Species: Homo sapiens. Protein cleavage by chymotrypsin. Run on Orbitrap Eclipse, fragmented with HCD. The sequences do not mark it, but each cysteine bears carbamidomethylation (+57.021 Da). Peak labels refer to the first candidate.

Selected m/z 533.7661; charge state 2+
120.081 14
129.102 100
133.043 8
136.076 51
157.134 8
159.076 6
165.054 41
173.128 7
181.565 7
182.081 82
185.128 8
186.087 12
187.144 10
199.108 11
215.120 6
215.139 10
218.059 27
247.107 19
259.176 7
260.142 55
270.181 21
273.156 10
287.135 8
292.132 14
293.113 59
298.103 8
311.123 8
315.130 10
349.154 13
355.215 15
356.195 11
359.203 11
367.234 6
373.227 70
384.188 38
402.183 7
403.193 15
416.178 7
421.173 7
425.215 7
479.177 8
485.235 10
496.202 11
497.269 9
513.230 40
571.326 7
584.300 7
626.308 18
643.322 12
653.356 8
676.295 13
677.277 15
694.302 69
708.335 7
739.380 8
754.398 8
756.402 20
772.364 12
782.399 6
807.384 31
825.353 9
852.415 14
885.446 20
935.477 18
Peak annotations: 182.081: y(1), 311.123: y(2), 496.202: y(4), 694.302: y(6), 807.384: y(7), 935.477: y(8), 260.142: b(2), 373.227: b(3), 571.326: b(5), 756.402: b(7), 885.446: b(8), 293.113: y(2)-H2O, 421.173: y(3)-H2O, 479.177: y(4)-NH3, 676.295: y(6)-H2O, 677.277: y(6)-NH3, 355.215: b(3)-H2O, 356.195: b(3)-NH3, 739.380: b(7)-NH3, 159.076: internal TG, 186.087: internal GQ, 199.108: internal PT, 287.135: internal TGQ, 315.130: internal GQE, 384.188: internal PTGQ, 416.178: internal TGQE, 513.230: internal PTGQE, 136.076: imm(Y)
Candidates, best first:
* MKIPTGQEY | 0.99
Modified residues: none
Calculated monoisotopic mass: 1065.5165 Da
Matched intensity: 58%
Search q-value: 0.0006
Protein match: Calcium/calmodulin-dependent protein kinase type II subunit delta (CAMK2D, Q13557)
Protein positions: 32-40
Species: Homo sapiens
Neutral mass: 1065.518 Da
Stretches of unproven order: P4-T5, G6-Q7